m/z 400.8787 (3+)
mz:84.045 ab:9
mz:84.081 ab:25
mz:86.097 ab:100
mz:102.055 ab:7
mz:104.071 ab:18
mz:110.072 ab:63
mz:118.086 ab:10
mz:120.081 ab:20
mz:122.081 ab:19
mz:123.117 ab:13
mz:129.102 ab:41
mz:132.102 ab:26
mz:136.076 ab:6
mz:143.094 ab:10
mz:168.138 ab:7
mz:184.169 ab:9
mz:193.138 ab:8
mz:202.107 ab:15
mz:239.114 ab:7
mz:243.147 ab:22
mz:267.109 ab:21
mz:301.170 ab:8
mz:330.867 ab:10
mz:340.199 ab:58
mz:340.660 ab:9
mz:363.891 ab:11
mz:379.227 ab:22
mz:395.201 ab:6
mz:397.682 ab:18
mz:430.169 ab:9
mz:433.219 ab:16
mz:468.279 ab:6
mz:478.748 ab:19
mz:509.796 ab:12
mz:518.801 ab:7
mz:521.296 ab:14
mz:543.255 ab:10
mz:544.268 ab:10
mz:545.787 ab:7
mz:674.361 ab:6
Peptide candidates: {"HEYIHNFKL": "99%"}
PTMs: none
Intensity explained: 47%
Bonds covered: 6 of 8
Protein: Microtubule-associated protein RP/EB family member 2 (MAPRE2, Q15555)
Protein positions: 112-120
Protein's organism: Homo sapiens
Measured neutral mass: 1199.614 Da
Residues whose order the peaks leave open: H1-E2, F7-K8
Peaks accounted for: 132.102 -> y1 +L; 267.109 -> b2 +HE; 430.169 -> b3 +Y; 543.255 -> b4 +I; 340.660 -> b5²⁺ +H; 397.682 -> b6²⁺ +N; 239.114 -> a2; 395.201 -> precursor-NH3³⁺; 84.045 -> Imm-E-H2O; 84.081 -> Imm-K-NH3; 86.097 -> Imm-L/I; 102.055 -> Imm-E; 110.072 -> Imm-H; 120.081 -> Imm-F; 136.076 -> Imm-Y

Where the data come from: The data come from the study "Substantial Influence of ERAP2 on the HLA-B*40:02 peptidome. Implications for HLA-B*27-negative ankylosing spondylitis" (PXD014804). The sample under study is from Homo sapiens. Recorded for this sample: strain: HMy2.C1R transfected with HLA-B*40:02; material: B lymphoblastoid cells; extract: HLA class I-bound peptides (W6/32 immunoaffinity, acid elution). The peptides were not produced by a protease digestion step. The mass spectrometer used was Q Exactive, with HCD as the fragmentation method.